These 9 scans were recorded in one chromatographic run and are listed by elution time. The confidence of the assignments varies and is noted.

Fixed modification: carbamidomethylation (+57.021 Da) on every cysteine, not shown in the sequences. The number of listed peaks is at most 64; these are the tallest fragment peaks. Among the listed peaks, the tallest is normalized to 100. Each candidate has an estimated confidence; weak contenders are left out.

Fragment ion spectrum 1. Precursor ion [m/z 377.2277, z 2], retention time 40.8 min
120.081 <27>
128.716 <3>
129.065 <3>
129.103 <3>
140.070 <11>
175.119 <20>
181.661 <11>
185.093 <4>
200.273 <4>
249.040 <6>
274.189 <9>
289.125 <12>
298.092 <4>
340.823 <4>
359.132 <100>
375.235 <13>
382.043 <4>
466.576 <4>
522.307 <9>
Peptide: unassigned

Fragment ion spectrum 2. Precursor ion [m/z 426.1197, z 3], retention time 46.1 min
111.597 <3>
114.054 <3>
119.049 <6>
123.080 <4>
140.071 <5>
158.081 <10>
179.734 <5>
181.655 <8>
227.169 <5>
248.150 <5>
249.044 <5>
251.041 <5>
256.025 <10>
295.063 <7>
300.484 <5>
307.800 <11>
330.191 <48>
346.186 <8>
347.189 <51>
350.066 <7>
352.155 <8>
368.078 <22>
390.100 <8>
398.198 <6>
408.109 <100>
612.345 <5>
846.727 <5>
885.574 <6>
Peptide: unassigned

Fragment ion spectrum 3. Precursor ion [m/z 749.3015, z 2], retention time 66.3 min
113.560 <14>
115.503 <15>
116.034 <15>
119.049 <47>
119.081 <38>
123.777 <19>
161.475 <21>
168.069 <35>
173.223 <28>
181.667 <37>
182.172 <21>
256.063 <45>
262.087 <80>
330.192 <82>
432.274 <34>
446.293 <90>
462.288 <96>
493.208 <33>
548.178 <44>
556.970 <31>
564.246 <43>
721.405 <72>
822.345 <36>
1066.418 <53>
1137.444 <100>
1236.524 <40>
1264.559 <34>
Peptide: unassigned

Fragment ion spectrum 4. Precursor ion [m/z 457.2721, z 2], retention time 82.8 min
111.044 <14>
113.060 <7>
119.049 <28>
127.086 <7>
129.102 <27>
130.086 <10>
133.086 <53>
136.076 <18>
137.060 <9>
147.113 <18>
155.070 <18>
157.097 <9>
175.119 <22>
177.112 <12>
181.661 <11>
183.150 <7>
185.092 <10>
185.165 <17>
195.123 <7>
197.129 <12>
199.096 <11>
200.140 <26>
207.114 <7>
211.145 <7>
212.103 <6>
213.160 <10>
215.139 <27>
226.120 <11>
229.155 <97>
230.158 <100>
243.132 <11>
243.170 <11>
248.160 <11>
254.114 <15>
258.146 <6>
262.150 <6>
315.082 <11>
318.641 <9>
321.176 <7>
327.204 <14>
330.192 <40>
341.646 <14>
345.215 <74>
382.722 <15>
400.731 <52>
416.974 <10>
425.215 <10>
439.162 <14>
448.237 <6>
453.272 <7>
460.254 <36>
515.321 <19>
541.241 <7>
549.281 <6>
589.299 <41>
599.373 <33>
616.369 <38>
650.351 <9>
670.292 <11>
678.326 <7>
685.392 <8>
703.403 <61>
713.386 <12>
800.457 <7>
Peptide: LPSRVWR
Confidence: 30%
Ion assignments:
- y1, 175.119
- y4, 616.369
- y5, 703.403
- y6, 800.457
- y6++, 400.731
- b2, 211.145
- y5-H2O, 685.392
- a2, 183.150

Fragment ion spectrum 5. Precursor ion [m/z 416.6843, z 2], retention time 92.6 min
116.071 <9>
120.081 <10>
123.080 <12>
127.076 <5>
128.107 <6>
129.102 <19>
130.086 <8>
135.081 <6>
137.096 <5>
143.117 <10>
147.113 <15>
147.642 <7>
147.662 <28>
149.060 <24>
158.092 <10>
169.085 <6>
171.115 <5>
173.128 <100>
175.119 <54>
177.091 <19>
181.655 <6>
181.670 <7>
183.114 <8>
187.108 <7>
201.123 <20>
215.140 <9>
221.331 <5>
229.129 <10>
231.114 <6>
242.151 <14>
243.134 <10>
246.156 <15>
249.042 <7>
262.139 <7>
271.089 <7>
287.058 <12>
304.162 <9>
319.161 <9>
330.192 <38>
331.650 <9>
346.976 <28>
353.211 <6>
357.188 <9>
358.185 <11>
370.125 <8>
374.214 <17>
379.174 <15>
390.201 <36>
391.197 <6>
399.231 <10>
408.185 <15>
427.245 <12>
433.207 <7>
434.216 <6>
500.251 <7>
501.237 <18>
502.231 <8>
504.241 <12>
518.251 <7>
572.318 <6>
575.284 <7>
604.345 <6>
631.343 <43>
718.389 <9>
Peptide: unassigned

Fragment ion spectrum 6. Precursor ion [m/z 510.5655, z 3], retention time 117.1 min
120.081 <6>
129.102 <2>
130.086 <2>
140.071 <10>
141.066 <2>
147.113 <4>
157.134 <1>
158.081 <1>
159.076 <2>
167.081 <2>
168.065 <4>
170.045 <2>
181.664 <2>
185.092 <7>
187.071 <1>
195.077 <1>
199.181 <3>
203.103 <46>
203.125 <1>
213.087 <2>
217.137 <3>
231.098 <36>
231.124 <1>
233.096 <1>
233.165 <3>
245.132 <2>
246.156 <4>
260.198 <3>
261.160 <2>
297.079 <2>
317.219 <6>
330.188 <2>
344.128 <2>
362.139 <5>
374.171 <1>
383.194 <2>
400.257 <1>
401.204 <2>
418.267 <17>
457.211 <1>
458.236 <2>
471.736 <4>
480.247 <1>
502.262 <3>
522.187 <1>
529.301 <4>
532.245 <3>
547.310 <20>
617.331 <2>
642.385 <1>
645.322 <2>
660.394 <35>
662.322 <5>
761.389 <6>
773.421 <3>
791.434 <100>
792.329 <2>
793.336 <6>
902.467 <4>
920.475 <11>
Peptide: not identified
Seems to contain ions of: TEMLETGLK (2+, m/z 511.27): y1 147.113, b2 231.098, y2 260.198, y3 317.219, b3 362.139, y4 418.267, y5 547.310, y6 660.394, y7 791.434, y8 920.475

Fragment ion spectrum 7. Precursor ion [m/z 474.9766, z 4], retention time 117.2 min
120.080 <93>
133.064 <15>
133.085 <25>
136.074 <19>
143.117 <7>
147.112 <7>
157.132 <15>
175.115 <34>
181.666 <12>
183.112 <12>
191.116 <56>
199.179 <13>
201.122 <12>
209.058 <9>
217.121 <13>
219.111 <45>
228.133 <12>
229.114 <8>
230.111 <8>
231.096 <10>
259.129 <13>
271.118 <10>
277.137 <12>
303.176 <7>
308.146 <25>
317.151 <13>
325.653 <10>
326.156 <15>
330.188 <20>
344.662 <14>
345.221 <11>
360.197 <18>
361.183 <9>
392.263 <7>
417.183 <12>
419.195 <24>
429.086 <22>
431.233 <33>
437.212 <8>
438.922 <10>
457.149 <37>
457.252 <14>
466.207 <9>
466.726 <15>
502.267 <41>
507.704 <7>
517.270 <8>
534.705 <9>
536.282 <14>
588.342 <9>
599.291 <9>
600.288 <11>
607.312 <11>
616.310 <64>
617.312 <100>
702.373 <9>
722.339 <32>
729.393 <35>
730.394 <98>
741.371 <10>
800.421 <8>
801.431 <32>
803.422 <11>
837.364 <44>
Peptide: unknown

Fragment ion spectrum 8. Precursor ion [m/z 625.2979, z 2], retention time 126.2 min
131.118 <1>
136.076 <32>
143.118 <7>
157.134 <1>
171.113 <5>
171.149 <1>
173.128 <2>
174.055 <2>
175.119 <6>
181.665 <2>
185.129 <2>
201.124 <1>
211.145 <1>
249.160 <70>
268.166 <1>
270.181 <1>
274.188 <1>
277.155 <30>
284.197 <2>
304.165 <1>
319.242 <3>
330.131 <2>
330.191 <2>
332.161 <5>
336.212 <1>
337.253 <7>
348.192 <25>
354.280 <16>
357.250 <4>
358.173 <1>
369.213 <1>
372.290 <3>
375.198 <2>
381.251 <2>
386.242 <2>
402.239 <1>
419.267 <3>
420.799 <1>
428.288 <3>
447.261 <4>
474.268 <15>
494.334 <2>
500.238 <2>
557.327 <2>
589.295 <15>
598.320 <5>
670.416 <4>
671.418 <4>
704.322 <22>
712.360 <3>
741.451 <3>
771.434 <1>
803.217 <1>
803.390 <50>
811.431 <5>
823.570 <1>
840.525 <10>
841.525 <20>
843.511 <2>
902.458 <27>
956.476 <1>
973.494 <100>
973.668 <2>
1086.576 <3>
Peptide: unassigned
Seems to contain ions of: YIAVVDDVAER (2+, m/z 625.32): y1 175.119, b2 277.155, b3 348.192, y3 375.198, b4 447.261, y4 474.268, y5 589.295, y6 704.322, y7 803.390, y8 902.458, y9 973.494, y10 1086.576

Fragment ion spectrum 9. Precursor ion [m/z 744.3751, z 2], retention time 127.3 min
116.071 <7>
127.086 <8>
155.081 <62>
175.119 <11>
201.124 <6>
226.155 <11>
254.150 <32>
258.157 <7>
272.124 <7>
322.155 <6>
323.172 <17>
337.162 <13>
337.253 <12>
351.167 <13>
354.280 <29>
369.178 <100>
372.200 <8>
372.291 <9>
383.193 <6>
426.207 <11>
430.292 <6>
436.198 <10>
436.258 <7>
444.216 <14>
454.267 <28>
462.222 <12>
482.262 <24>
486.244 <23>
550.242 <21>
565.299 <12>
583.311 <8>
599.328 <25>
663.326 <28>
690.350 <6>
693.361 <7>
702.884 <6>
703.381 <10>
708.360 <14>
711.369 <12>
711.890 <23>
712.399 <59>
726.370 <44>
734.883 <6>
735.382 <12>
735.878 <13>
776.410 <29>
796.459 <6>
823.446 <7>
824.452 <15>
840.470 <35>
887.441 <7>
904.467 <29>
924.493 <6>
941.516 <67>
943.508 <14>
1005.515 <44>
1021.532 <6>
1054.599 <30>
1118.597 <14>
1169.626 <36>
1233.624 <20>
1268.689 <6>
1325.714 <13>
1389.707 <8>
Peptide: LCTPGFGPIGVCIP
Confidence: 55%
Ion assignments:
- y1, 116.071
- precursor-H2O++, 735.382
- precursor-H2O++ 13C, 735.878

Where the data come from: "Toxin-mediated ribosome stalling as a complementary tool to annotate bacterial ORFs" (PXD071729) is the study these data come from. The sample material stems from Mycobacterium tuberculosis H37Rv. The digesting enzyme was trypsin. MS used: Orbitrap Eclipse.